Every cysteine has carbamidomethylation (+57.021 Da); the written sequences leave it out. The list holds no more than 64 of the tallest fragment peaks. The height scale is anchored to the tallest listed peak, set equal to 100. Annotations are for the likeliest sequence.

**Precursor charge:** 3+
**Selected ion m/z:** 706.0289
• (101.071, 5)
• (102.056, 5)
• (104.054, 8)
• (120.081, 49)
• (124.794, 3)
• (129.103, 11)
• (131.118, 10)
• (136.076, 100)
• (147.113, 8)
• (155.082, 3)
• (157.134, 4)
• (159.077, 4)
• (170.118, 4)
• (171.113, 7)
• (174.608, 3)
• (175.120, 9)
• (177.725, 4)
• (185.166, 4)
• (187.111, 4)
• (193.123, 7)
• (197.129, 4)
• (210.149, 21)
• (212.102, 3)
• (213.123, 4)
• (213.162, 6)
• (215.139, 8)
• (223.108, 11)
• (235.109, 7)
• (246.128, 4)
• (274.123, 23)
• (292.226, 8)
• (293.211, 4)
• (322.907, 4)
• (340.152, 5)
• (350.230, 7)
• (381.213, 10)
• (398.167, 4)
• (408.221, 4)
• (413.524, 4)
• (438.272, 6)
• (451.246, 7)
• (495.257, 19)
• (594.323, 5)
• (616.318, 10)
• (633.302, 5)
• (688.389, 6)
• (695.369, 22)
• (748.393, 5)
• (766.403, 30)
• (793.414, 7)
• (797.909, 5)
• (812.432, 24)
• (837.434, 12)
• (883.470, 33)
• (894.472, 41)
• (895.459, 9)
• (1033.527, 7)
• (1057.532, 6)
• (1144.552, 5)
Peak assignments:
  129.103 y1-H2O
  136.076 imm(Y)
  147.113 y1
  159.077 int. SA
  197.129 int. LT-H2O
  215.139 int. LT
  235.109 int. YA
  246.128 a2
  274.123 b2
  381.213 y3
  495.257 y4
  594.323 y5
  616.318 b6
  695.369 y6
  748.393 y7-H2O
  766.403 y7
  812.432 b8-H2O
  837.434 y8
  883.470 b9-H2O
  894.472 y9
  1057.532 y10
  1144.552 y11
Likeliest peptide: LCLSAALTAASYGAATVNYAK
Conf.: confident, 99%
Runners-up: -
Mods: only the fixed ones
Chemical formula: C93H150N24O30S
Precursor mass error: -1.0 ppm
Bonds covered: 12 of 20
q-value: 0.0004
Protein's organism: Trypanosoma brucei

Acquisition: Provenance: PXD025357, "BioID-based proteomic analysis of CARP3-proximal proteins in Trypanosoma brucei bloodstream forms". The sample originates from Trypanosoma brucei. Experimental condition: material: cells; time: bloodstream form. Proteolytic enzyme: trypsin. Which instrument? Q Exactive. Fragment m/z values are singly charged equivalents where a charge could be assigned, and as recorded otherwise.